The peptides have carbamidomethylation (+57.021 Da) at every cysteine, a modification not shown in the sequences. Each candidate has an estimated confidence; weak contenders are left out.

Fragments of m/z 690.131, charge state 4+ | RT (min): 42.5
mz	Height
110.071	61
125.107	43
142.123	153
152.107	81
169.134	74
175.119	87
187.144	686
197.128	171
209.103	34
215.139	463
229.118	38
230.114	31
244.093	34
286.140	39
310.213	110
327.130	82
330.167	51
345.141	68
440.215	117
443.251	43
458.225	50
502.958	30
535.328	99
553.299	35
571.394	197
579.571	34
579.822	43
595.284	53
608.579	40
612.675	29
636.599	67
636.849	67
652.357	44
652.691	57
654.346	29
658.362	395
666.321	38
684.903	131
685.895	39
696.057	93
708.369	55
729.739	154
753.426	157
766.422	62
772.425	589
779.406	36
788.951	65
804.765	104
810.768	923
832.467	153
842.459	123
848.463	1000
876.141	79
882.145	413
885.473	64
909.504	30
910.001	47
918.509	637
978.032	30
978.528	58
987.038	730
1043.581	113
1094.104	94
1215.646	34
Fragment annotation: 175.119 (y1), 571.394 (y5), 535.328 (y9^2), 684.903 (y12^2), 753.426 (y13^2), 788.951 (y14^2), 832.467 (y15^2), 918.509 (y17^2), 612.675 (y17^3), 987.038 (y18^2), 658.362 (y18^3), 1043.581 (y19^2), 696.057 (y19^3), 1094.104 (y20^2), 729.739 (y20^3), 772.425 (y22^3), 1215.646 (y23^2), 810.768 (y23^3), 848.463 (y24^3), 636.599 (y24^4), 882.145 (y25^3), 215.139 (b2), 443.251 (b4), 909.504 (y17-H2O^2), 910.001 (y17-NH3^2), 978.032 (y18-H2O^2), 978.528 (y18-NH3^2), 197.128 (b2-H2O), 310.213 (b3-H2O), 553.299 (b6-H2O), 654.346 (b7-H2O), 187.144 (a2), 209.103 (int. HA), 229.118 (int. LD), 230.114 (int. GAT), 244.093 (int. EN), 286.140 (int. LDG), 330.167 (int. TLD), 345.141 (int. DGAT), 110.071 (imm(H)), 636.849 (y24^4+i)
Shortlist:
1. LTLDGATIHATSAHGLENRIDGLIIR, probability 99%
Mods: none; Share of listed intensity explained: 85%; Bond coverage: 15 of 25; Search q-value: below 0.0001; Order taken from the database: G5-A6, A10-T11, G15-E17, N18-D21, G22-I25

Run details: The sample derives from Prevotella intermedia ATCC 25611 = DSM 20706. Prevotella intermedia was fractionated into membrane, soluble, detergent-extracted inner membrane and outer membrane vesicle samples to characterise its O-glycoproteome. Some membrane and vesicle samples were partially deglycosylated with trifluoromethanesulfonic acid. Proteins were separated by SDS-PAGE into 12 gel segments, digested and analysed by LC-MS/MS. Sample conditions: strain: ATCC 25611. Digest: trypsin. Instrument for these spectra: Orbitrap Fusion Lumos.